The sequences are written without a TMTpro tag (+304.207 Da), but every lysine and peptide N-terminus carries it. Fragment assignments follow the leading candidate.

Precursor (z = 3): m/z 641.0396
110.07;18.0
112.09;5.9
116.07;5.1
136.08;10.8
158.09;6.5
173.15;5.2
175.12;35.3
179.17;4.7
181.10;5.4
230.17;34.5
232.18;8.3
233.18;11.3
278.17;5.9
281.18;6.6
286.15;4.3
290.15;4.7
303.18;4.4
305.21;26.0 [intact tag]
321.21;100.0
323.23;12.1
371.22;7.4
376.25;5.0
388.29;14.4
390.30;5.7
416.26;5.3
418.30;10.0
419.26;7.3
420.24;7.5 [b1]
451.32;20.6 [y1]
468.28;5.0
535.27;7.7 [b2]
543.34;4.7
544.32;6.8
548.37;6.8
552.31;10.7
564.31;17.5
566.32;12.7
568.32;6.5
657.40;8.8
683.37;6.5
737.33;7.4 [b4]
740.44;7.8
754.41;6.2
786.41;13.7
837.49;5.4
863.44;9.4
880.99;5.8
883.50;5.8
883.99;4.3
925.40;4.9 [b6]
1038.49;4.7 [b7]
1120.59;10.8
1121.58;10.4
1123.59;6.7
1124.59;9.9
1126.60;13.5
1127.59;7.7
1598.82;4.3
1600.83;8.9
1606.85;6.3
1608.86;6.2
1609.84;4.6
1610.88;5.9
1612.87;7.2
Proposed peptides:
1. DDSDSTLKK 0.90
Modified residues: only the fixed ones; Calculated monoisotopic mass: 1920.0986 Da; Mass error: -0.8 ppm; Backbone bonds with an ion: 6 of 8; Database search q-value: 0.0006; From protein: Symplekin (SYMPK, Q92797); Organism: Homo sapiens; Neutral mass: 1920.097 Da; Order not shown by the fragments: S3-D4, S5-T6

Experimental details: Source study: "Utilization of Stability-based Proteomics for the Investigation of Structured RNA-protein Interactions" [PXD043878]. The sample is from Homo sapiens. Experimental condition: strain: LNCaP; material: nuclear lysate. Cleavage enzyme: trypsin. Instrument = Orbitrap Exploris 480; fragmentation = HCD.